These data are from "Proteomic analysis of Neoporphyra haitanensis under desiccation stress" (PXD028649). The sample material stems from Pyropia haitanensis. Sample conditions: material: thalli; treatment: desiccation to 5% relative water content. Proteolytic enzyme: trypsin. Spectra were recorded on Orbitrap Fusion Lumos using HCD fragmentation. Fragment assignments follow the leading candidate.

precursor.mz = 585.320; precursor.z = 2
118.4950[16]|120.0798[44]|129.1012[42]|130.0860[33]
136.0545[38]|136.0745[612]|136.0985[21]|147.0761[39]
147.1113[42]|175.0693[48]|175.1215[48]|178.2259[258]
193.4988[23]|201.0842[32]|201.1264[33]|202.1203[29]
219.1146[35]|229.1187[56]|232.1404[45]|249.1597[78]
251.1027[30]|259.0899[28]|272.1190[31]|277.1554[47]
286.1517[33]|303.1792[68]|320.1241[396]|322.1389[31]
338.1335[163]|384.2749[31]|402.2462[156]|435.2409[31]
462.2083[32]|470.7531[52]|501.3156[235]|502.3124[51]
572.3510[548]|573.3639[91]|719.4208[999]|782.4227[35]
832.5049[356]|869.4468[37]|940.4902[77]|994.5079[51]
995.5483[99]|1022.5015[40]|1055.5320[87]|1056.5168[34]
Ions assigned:
Imm-F: 120.0798
Imm-Y: 136.0745
a2: 147.0761
b2: 175.0693
y1: 175.1215
internal FA: 219.1146
y2: 232.1404
internal YL-CO: 249.1597
internal SY: 251.1027
internal YL: 277.1554
y3-NH3: 286.1517
y3: 303.1792
b3-H2O: 320.1241
b3: 338.1335
y4: 402.2462
y5: 501.3156
y6: 572.3510
y7: 719.4208
y8: 832.5049
Assignment: SSYLFAVVAGR (99%)
PTMs: none
Cleavages seen: 9 of 10
Precursor neutral mass: 1168.625 Da